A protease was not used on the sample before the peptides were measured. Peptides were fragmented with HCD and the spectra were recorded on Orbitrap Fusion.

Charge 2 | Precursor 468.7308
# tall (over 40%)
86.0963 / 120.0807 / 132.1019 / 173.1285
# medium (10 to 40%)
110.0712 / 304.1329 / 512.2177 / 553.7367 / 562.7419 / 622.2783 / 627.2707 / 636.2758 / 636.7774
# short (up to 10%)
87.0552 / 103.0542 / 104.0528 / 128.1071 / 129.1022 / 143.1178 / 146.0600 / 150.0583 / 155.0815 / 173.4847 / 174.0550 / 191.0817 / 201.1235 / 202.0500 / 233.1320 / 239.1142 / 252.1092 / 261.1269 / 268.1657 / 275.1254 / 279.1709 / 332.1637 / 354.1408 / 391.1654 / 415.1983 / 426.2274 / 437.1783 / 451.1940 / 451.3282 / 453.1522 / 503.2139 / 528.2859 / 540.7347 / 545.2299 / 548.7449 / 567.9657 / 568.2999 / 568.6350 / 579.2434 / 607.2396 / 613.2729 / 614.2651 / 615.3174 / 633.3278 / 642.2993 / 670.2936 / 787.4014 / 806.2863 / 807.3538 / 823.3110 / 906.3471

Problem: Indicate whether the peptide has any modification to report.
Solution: Yes: oxidation on M1.

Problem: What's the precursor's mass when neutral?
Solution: In daltons, 935.447, from (m/z − 1.00728) × 2.

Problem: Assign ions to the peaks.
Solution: 150.0583: y_1 +M; 304.1329: y_3 +PG; 391.1654: y_4 +S; 261.1269: b_2 +M(ox)I; 332.1637: b_3 +A; 633.3278: b_6 +TIS; 787.4014: b_8 +PG; 268.1657: b_3-CH4SO; 415.1983: b_4-H2O; 528.2859: b_5-H2O; 615.3174: b_6-H2O; 233.1320: a_2; 86.0963: imm L/I; 104.0528: imm M

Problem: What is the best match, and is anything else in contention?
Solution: {"M(ox)IATISPGM": 0.99}

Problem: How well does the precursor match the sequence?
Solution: A theoretical m/z of 468.7301 puts the error at +1.5 ppm.

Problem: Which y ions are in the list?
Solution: y1, y3 and y4.